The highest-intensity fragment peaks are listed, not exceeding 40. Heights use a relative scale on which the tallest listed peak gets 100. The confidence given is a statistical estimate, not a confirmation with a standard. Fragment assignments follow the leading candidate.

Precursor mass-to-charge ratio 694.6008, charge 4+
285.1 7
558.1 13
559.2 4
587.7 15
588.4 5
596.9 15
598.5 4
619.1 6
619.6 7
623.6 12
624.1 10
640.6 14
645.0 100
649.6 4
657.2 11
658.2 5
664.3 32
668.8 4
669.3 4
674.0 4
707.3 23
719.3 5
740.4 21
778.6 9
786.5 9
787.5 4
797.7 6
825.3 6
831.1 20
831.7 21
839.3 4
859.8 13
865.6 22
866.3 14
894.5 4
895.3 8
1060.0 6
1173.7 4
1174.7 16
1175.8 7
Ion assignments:
285.1 y2
558.1 y5
657.2 y6
645.0 b12^2
894.5 b17^2
596.9 b17^3
640.6 b18^3
664.3 b19^3
1060.0 b20^2
707.3 b20^3
740.4 b21^3
778.6 b22^3
831.1 b24^3
865.6 b25^3
839.3 y8-H2O
1173.7 b11-NH3
786.5 y7 or b15-H2O^2
559.2 y5 13C
658.2 y6 13C
Proposed sequence: TIDRLAGKPTHVNVSVVMAEVDGTCY (90%)
Chemical formula: C119H195N33O39S2; Intensity explained: 65%; Backbone bonds with an ion: 9 of 25; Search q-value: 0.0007; Species: Homo sapiens; Observed mass: 2774.374 Da; Stretches of unproven order: T1-V12, N13-V17, G23-T24

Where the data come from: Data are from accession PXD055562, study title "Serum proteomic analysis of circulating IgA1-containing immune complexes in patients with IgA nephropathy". organism=Homo sapiens. The sample: material: blood serum; extract: polymeric IgA1 fraction. The digestion used trypsin. Mass spectrometer: LTQ Orbitrap Velos. Fragment tolerance: 0.5 m/z.